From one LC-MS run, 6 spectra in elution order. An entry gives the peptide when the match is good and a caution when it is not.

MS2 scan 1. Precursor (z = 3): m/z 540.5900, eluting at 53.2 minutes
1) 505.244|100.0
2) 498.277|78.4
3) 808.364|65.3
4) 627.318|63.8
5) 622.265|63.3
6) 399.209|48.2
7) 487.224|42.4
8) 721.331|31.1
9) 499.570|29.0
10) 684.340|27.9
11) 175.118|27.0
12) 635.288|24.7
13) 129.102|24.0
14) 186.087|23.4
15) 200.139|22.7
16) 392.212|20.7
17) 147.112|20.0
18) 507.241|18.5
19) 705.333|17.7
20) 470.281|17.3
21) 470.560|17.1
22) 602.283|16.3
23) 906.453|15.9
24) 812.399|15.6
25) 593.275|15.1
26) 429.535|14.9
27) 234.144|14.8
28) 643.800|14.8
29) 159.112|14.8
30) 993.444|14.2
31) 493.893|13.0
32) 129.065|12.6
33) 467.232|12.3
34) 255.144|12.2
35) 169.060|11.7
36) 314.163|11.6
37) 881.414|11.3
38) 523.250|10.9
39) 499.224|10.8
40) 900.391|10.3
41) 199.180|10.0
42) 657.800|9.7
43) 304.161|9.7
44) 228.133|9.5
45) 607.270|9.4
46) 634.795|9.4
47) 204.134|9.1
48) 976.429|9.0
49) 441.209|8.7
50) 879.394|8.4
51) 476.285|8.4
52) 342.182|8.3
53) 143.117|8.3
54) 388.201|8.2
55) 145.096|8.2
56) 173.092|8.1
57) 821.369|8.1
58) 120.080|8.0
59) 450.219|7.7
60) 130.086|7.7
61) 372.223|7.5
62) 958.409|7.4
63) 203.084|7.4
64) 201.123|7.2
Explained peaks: 147.112 [y1 +K], 234.144 [y2 +S], 392.212 [y4 +GT], 507.241 [y5 +D], 622.265 [y6 +D], 721.331 [y7 +V], 808.364 [y8 +S], 993.444 [y10 +GQ], 399.209 [b3 +(+57.02)-RGQ], 498.277 [b4 +V], 627.318 [b5 +E], 314.163 [b5++], 684.340 [b6 +G], 812.399 [b7 +Q], 450.219 [b8++ +S], 129.102 [y1-H2O], 130.086 [y1-NH3], 881.414 [b8-H2O], 441.209 [b8-H2O++], 470.281 [a4], 186.087 [internal-GQ], 200.139 [internal-QV-CO], 228.133 [internal-QV]
First choice: (+57.02)-RGQVEGQSVDDGTSK, 65%

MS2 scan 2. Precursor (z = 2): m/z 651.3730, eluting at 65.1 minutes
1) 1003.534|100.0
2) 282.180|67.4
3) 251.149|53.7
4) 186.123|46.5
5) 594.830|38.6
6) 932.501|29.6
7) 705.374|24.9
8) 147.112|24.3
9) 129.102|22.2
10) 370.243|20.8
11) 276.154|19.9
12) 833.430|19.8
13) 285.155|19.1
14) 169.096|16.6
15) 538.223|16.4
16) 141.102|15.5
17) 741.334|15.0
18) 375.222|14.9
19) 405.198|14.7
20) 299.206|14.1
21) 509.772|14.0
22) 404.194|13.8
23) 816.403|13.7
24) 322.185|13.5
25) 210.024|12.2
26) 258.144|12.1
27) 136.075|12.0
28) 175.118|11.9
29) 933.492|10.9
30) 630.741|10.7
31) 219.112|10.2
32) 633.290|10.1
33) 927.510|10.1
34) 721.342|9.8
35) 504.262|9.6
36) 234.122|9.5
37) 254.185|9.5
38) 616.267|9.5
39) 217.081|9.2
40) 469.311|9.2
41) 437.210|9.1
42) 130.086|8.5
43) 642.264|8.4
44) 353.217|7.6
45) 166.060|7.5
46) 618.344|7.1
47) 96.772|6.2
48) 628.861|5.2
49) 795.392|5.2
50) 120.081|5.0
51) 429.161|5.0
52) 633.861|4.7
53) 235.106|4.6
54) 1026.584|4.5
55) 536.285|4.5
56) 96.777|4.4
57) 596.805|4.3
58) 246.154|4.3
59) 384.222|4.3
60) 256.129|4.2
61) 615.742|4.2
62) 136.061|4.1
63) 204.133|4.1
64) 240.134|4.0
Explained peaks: 147.112 [y1 +K], 276.154 [y2 +E], 375.222 [y3 +V], 618.344 [y6 +GSV], 705.374 [y7 +S], 833.430 [y8 +Q], 932.501 [y9 +V], 1003.534 [y10 +A], 594.830 [y11++ +K(+57.02)], 299.206 [b2 +LK(+57.02)], 370.243 [b3 +A], 469.311 [b4 +V], 1026.584 [b10], 129.102 [y1-H2O], 130.086 [y1-NH3], 258.144 [y2-H2O], 816.403 [y8-NH3], 282.180 [b2-NH3], 353.217 [b3-NH3]
First choice: LK(+57.02)AVQSGSVVEK, 70%

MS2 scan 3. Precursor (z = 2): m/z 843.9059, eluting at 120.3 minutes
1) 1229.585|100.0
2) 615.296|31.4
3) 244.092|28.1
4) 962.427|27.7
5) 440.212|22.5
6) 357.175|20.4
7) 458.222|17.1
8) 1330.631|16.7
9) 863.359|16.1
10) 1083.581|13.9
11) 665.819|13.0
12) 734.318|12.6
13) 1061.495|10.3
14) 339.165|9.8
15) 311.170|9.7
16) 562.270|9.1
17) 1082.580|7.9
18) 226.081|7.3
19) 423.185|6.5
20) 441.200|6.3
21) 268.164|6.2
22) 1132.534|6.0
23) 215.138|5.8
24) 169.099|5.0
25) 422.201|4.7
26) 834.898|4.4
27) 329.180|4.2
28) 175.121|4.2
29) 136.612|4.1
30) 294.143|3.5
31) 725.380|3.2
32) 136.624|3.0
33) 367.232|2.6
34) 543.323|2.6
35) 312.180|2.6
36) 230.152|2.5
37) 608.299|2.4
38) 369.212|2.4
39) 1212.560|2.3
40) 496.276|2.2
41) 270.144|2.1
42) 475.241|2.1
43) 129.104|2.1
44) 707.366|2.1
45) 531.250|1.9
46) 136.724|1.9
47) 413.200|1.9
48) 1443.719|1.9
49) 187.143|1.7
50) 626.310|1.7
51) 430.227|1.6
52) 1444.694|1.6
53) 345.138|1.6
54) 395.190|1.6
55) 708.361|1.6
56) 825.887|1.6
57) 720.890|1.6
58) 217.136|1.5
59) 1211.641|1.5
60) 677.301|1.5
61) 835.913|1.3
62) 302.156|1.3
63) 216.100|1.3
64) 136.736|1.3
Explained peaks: 312.180 [y2 +HR], 475.241 [y3 +Y], 562.270 [y4 +S], 677.301 [y5 +D], 734.318 [y6 +G], 863.359 [y7 +E], 962.427 [y8 +V], 1061.495 [y9 +V], 531.250 [y9++], 1132.534 [y10 +A], 1229.585 [y11 +P], 615.296 [y11++], 1330.631 [y12 +T], 665.819 [y12++], 1443.719 [y13 +I], 244.092 [b2 +(+57.02)-EG], 357.175 [b3 +I], 458.222 [b4 +T], 626.310 [b6 +PA], 725.380 [b7 +V], 1212.560 [b12], 226.081 [b2-H2O], 339.165 [b3-H2O], 440.212 [b4-H2O], 608.299 [b6-H2O], 707.366 [b7-H2O], 329.180 [a3], 430.227 [a4], 834.898 [prec-H2O++], 187.143 [internal-IT-CO], 215.138 [internal-IT], 268.164 [internal-PAV], 270.144 [internal-TPA], 367.232 [internal-PAVV], 369.212 [internal-GITP], 496.276 [internal-PAVVE]
First choice: (+57.02)-EGITPAVVEGDSYHR, 50% / E(+57.02)GITPAVVEGDSYHR, 20%
Localization is not certain.

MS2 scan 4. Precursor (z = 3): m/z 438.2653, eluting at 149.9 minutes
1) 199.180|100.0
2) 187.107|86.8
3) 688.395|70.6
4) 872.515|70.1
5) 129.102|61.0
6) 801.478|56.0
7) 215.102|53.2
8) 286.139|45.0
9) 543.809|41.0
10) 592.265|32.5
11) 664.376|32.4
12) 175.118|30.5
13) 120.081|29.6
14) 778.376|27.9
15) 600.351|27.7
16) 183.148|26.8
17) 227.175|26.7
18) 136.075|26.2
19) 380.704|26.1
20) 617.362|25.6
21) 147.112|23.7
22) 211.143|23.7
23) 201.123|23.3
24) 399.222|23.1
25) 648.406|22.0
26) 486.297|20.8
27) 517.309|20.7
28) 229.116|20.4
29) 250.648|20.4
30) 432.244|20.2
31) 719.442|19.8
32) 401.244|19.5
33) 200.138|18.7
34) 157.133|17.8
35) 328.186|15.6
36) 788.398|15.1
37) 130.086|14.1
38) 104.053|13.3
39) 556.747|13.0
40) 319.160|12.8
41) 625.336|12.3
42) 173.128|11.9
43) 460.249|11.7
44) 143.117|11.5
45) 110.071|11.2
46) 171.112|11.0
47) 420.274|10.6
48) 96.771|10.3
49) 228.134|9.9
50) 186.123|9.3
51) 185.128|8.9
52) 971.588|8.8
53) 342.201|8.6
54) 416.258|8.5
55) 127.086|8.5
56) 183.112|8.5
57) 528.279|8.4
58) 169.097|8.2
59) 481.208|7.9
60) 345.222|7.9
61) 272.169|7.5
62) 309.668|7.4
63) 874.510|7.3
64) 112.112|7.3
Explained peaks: 147.112 [y1 +K], 319.160 [y3 +GD], 432.244 [y4 +I], 617.362 [y5 +K(+57.02)], 688.395 [y6 +A], 801.478 [y7 +L], 401.244 [y7++], 872.515 [y8 +A], 971.588 [y9 +V], 486.297 [y9++], 543.809 [y10++ +D], 600.351 [y11++ +L], 227.175 [b2 +IL], 342.201 [b3 +D], 129.102 [y1-H2O], 130.086 [y1-NH3], 199.180 [a2], 286.139 [internal-DVA], 328.186 [internal-LDV], 399.222 [internal-LDVA]
First choice: ILDVALAK(+57.02)IGDK, 90%

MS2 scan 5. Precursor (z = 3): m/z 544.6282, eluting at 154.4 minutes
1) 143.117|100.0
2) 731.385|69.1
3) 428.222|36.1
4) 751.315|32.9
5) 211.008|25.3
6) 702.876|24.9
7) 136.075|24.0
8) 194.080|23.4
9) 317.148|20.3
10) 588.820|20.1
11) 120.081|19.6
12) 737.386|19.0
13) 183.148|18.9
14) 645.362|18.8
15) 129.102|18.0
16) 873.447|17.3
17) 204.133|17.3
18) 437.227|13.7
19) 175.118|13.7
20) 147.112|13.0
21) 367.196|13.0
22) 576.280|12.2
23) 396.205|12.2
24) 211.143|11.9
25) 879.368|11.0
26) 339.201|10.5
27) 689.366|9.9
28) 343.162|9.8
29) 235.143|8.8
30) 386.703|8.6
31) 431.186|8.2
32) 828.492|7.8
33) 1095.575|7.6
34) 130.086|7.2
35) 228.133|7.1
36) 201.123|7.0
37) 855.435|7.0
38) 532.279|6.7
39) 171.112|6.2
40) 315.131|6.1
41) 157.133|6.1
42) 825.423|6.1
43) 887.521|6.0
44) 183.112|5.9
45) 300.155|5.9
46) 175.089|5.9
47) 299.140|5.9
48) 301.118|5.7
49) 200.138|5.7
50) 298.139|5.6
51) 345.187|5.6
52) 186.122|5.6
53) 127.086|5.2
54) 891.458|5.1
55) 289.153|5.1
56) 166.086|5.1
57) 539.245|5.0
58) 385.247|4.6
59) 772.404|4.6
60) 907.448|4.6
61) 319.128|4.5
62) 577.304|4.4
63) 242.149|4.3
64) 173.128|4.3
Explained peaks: 147.112 [y1 +K], 204.133 [y2 +G], 367.196 [y3 +Y], 907.448 [y8], 532.279 [y9++ +R], 588.820 [y10++ +L], 645.362 [y11++ +L], 702.876 [y12++ +D], 731.385 [y13++ +G], 171.112 [b1 +(+57.02)-L], 228.133 [b2 +G], 343.162 [b3 +D], 129.102 [y1-H2O], 130.086 [y1-NH3], 186.122 [y2-H2O], 143.117 [a1], 200.138 [a2], 183.148 [internal-PL-CO], 211.143 [internal-PL], 136.075 [imm Y]
First choice: (+57.02)-LGDLLRPLNSEYGK, 80%

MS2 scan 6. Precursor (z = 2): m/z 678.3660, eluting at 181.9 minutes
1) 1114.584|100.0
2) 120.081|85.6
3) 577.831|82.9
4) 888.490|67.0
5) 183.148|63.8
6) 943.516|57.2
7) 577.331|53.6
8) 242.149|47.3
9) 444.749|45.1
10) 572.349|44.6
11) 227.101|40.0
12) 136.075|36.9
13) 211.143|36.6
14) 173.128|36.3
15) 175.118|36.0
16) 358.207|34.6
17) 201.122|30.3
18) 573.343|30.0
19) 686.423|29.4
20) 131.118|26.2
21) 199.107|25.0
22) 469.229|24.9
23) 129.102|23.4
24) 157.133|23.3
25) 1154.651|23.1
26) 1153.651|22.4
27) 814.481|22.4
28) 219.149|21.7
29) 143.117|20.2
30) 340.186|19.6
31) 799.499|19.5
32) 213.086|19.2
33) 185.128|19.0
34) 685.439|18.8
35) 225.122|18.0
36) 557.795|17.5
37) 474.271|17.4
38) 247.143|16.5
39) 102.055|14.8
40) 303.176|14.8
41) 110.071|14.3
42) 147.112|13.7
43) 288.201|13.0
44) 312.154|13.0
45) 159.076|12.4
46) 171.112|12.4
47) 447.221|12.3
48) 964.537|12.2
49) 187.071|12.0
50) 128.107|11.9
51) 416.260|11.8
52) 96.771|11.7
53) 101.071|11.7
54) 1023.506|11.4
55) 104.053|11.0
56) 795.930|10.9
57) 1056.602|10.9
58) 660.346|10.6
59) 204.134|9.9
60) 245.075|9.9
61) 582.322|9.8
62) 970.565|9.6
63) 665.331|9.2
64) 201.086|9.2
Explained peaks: 175.118 [y1 +R], 288.201 [y2 +I], 474.271 [y4 +GE], 573.343 [y5 +V], 686.423 [y6 +L], 799.499 [y7 +I], 245.075 [b2 +ED], 102.055 [a1]
First choice: EDPDVILVGEIR via the M+1 peak, 90%

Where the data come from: Experimental condition: organism: Synechococcus; treatment: cyanophage infection. The digestion used trypsin. Instrument and fragmentation method: Q Exactive, HCD.